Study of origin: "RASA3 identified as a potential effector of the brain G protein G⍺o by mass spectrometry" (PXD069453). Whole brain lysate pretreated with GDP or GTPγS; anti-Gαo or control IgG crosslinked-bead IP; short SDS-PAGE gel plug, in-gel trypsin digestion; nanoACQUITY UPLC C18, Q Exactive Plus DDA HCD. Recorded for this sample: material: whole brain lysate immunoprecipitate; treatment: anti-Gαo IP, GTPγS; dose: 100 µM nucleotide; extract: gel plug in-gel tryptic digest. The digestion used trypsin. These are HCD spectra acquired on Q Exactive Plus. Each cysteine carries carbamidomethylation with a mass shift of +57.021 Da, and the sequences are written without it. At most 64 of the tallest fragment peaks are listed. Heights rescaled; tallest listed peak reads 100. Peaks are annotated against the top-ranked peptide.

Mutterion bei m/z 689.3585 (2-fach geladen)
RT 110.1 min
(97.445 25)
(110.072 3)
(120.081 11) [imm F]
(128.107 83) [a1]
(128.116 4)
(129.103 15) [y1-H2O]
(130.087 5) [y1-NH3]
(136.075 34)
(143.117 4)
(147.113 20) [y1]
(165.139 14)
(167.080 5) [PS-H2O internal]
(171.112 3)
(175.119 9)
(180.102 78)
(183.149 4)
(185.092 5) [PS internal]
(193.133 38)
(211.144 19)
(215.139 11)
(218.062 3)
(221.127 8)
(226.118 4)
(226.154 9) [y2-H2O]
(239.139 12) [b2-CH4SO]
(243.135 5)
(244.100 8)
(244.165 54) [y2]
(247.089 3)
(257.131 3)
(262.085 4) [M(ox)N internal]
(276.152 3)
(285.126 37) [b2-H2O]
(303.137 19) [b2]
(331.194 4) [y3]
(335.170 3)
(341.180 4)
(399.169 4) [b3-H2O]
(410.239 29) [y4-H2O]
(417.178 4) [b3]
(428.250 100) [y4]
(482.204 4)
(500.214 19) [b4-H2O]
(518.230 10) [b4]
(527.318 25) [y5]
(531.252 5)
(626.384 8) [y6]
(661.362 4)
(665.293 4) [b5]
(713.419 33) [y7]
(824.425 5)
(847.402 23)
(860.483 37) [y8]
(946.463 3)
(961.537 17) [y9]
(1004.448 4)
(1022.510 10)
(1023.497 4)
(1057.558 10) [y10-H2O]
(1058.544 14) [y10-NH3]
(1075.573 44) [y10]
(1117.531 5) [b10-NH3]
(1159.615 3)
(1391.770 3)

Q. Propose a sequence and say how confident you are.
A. (ac)-IM(ox)NTFSVVPSPK
ID confidence: probable

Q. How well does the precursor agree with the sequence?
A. The m/z should be 689.3578 in theory, so the error is +1.1 ppm.

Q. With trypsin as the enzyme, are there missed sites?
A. Missed cleavages: none.